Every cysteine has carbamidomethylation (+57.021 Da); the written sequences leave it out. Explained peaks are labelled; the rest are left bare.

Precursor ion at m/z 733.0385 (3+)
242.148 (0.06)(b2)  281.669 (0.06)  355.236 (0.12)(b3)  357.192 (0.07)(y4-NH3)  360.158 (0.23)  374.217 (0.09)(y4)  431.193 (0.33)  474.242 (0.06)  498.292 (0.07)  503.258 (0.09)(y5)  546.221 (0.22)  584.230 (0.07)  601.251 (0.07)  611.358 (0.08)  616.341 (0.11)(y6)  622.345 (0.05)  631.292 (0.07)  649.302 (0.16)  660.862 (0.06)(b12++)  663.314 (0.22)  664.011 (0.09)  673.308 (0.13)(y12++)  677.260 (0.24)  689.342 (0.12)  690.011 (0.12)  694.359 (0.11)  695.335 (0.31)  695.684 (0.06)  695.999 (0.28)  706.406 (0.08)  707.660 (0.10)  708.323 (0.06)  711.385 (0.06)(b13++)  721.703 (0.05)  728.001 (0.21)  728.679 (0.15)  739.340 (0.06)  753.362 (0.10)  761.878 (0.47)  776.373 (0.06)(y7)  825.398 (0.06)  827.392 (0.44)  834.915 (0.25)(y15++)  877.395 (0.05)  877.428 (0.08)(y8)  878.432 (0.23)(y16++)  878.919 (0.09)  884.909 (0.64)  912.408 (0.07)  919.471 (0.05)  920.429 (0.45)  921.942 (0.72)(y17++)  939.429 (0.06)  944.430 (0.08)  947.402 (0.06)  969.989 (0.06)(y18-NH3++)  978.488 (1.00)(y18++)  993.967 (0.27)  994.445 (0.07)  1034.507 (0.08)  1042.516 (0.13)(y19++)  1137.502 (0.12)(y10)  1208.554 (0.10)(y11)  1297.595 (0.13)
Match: IQLSSPILHAEMTCLEAAGR (very high, 99%)
Modifications: only the fixed ones
Elemental formula: C93H157N27O30S2
Monoisotopic mass: 2196.1031 Da
Precursor error: -4.3 ppm
Share of listed intensity explained: 34%
Observed mass: 2196.094 Da
Stretches of unproven order: P6-L8, E11-M12, A17-R20

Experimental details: The sample was obtained from Adineta vaga. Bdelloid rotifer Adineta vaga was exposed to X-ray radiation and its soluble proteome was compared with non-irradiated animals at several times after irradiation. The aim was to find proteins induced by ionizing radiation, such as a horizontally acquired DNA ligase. Sample conditions: material: whole animal soluble protein extract. Proteolytic enzyme: trypsin. Acquisition instrument: timsTOF Pro.